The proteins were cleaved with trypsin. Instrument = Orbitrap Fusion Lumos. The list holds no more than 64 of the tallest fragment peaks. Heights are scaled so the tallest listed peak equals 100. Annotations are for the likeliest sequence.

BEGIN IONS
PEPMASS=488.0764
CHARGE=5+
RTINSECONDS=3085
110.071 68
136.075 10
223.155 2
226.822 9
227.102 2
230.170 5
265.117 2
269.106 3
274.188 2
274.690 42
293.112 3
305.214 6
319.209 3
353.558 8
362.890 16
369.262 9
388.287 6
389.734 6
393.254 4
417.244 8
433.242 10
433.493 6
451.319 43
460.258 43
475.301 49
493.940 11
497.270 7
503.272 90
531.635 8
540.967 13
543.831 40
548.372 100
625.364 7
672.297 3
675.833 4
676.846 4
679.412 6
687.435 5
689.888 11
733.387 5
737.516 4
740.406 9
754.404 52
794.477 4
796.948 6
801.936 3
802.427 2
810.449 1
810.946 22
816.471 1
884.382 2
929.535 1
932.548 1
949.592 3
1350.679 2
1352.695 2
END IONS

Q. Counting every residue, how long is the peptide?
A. The peptide is 12 residues long.

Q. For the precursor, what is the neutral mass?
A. 2435.346 Da; that is (m/z − 1.00728) times 5.

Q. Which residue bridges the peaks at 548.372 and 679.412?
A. The gap equals 131.040 and corresponds to methionine (M), which has a residue mass of 131.040.

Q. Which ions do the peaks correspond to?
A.
451.319 y1+ +K[TMTpro]
548.372 y2+ +P
274.690 y2++
679.412 y3+ +M
816.471 y4+ +H
737.516 b1+ +[TMTpro]-K[TMTpro]
369.262 b1++
949.592 b3+ +PD
475.301 b3++
543.831 b4++ +H
362.890 b4+++
625.364 b5++ +Y
417.244 b5+++
689.888 b6++ +E
460.258 b6+++
754.404 b7++ +E
503.272 b7+++
810.946 b8++ +I
540.967 b8+++
801.936 b8-H2O++
802.427 b8-NH3++
265.117 internal-YE-CO
269.106 internal-HM
293.112 internal-YE
110.071 immonium H
136.075 immonium Y
305.214 whole tag

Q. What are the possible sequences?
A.
1. [TMTpro]-K[TMTpro]PDHYEEIHMPK[TMTpro], firm, 99%

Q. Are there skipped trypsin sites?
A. No, none.

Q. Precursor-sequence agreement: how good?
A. Theoretical m/z = 488.0763, thus error = +0.1 ppm.

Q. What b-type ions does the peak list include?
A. b1, b3, b4, b5, b6, b7 and b8.

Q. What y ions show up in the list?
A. y1, y2, y3 and y4.